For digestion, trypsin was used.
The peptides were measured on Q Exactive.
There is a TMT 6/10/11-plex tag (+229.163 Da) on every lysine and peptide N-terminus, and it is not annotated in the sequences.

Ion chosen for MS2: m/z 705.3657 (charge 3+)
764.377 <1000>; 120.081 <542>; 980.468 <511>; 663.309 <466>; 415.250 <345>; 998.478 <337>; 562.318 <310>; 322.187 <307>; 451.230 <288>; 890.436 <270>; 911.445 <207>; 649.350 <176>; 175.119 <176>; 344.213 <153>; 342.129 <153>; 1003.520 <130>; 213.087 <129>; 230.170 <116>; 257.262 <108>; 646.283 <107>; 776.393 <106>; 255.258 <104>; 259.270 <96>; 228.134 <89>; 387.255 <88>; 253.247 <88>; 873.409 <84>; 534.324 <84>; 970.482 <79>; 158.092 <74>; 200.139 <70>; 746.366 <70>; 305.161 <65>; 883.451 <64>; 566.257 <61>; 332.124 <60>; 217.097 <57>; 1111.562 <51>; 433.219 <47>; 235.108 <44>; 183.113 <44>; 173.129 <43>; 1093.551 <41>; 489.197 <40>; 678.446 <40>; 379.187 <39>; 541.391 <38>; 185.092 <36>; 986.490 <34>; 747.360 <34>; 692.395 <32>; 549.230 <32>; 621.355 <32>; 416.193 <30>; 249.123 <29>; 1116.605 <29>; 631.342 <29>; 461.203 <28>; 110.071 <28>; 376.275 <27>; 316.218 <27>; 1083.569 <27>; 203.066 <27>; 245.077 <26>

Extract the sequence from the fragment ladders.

The neutral mass of the precursor (m/z 705.3657, 3+) is 2113.075 Da.

y series, C-terminal residue first, counted from water plus a proton (19.018):
y1 175.119: +156.101 = R
y2 322.187: +147.068 = F
y3 451.230: +129.043 = E
y4 566.257: +115.027 = D
y5 663.309: +97.052 = P
y6 776.393: +113.084 = L/I
y7 890.436: +114.043 = N
y8 1003.520: +113.084 = L/I
y9 1116.605: +113.085 = L/I
What is left from the last y ion to MH+: 997.48 = a gap of unknown composition

b series, read from the N-terminus, beginning at a proton (1.007):
b1 344.213: +343.206 = N with the terminal +229.16
b2 415.250: +71.037 = A
b3 562.318: +147.068 = F
b4 649.350: +87.032 = S
b5 764.377: +115.027 = D
b6 911.445: +147.068 = F
b7 998.478: +87.033 = S
b8 1111.562: +113.084 = L/I

The assignment is NAFSDFSLLNLPDEFR, and calculation gives its mass as 2113.068 Da. Caveat: nothing in these steps tells L from I.

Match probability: 0.99
What each peak is: 175.119: y1, 322.187: y2, 451.230: y3, 566.257: y4, 663.309: y5, 776.393: y6, 890.436: y7, 1003.520: y8, 1116.605: y9, 344.213: b1, 415.250: b2, 562.318: b3, 649.350: b4, 764.377: b5, 911.445: b6, 998.478: b7, 1111.562: b8, 158.092: y1-NH3, 305.161: y2-NH3, 433.219: y3-H2O, 549.230: y4-NH3, 646.283: y5-NH3, 873.409: y7-NH3, 986.490: y8-NH3, 631.342: b4-H2O, 746.366: b5-H2O, 980.468: b7-H2O, 1093.551: b8-H2O, 316.218: a1, 387.255: a2, 534.324: a3, 621.355: a4, 883.451: a6, 970.482: a7, 1083.569: a8, 185.092: internal-PD-CO, 200.139: internal-LN-CO, 203.066: internal-SD, 213.087: internal-PD, 217.097: internal-FS-H2O, 228.134: internal-LN, 235.108: internal-FS, 245.077: internal-DE, 342.129: internal-PDE, 489.197: internal-PDEF, 120.081: immonium F, 230.170: tag ion